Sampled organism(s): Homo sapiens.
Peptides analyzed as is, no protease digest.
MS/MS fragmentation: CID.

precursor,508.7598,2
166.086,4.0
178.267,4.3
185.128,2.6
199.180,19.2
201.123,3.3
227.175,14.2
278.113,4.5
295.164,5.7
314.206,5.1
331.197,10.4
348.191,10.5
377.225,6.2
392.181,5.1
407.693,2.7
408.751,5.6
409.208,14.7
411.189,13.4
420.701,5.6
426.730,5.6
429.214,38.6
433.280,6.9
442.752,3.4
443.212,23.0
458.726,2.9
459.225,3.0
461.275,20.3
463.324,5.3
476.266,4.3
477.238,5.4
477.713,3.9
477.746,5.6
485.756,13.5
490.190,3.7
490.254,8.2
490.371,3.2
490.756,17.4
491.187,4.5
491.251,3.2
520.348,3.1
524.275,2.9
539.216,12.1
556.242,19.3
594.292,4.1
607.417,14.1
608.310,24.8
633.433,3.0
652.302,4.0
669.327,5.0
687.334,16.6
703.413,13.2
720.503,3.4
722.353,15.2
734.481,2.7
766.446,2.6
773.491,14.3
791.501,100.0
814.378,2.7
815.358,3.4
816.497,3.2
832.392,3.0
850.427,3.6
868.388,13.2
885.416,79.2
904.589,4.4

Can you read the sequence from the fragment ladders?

The uncharged mass of the precursor at m/z 508.7598 (2+) is 1015.505 Da.

y ladder, read from the C-terminal end, beginning with water plus a proton (19.018):
y2 295.164: +276.146 = a gap, perhaps L/I + Y
y3 409.208: +114.044 = N
y4 556.242: +147.034 = M(+15.99)
y5 669.327: +113.085 = L/I
y6 832.392: +163.065 = Y
Spacing between the final y ion and MH+: 184.12 = a gap, perhaps A + L/I

b series, read from the N-terminus, starting from a proton (1.007):
b2 185.128: +184.121 = a gap, perhaps A + L/I
b3 348.191: +163.063 = Y
b4 461.275: +113.084 = L/I
b5 608.310: +147.035 = M(+15.99)
b6 722.353: +114.043 = N
b7 885.416: +163.063 = Y
Taking water and the last b ion from MH+ leaves 113.09 = L/I

These singly charged ions give only part of the sequence: <184.121>YLM[+15.9949]NYL. L stands for leucine or isoleucine, which have the same mass.

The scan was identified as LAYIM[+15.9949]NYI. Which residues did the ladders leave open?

LA accounts for the 184.121 gap (calc. 184.121).
Total: 1015.505 Da calculated, 1015.505 Da from the precursor.

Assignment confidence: 99%
Assignments: b7 885.416 | b5 608.310 | b4 461.275 | y4 556.242 | b6 722.353 | y3 409.208 | b7-NH3 868.388 | y4-NH3 539.216 | b3 348.191 | a4 433.280 | y2 295.164 | y3-NH3 392.181 | y5 669.327 | y5-NH3 652.302 | y6-NH3 815.358 | y6 832.392 | b2 185.128
Probably co-isolated: IIGTIFIIK (2+, m/z 509.34): b2 227.175 | y4 520.348 | y5 633.433 | y6 734.481 | y7 791.501 | y8 904.589